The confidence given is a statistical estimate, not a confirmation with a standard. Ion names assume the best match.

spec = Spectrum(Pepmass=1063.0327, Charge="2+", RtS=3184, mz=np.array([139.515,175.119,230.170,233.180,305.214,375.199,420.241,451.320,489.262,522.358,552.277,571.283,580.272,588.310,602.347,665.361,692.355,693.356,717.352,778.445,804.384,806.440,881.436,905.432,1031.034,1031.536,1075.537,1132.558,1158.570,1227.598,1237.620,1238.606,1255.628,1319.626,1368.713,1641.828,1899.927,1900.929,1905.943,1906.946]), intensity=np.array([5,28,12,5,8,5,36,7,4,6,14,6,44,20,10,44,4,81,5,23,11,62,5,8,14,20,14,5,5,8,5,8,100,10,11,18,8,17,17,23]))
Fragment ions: 175.119 = y1; 375.199 = y3; 588.310 = y5; 717.352 = y6; 804.384 = y7; 905.432 = y8; 1075.537 = y10; 1319.626 = y12; 420.241 = b1; 580.272 = b2; 693.356 = b3; 806.440 = b4; 571.283 = y5-NH3; 1158.570 = y11-CH4SO; 1255.628 = y12-CH4SO; 1368.713 = y13-CH4SO; 1641.828 = y15-CH4SO; 552.277 = a2; 665.361 = a3; 778.445 = a4; 1031.034 = precursor-CH4SO++; 305.214 = whole tag; 1031.536 = precursor-CH4SO++ 13C
Top candidate: [TMTpro]-DC[Carbamidomethyl]LIPM[Oxidation]GITSENVAER, 0.99
Modifications: a TMTpro tag on the N-terminus, carbamidomethylation on C2 and oxidation on M6 | Elemental formula: C82[13C]7H150N22[15N]2O31S2 | Backbone bonds with an ion: 11 of 15 | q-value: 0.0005 | Protein match: 3-ketoacyl-CoA thiolase, peroxisomal (ACAA1, P09110) | Position in protein: 176-191 | Taxon: Homo sapiens | Measured neutral mass: 2124.051 Da | Order taken from the database: P5-M6, G7-I8, N12-V13, A14-E15

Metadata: The biological source of the sample is Homo sapiens. Sample details: strain: PC3; fraction: 8. Protein digestion was performed with trypsin. Spectra from Q Exactive, fragmentation method HCD.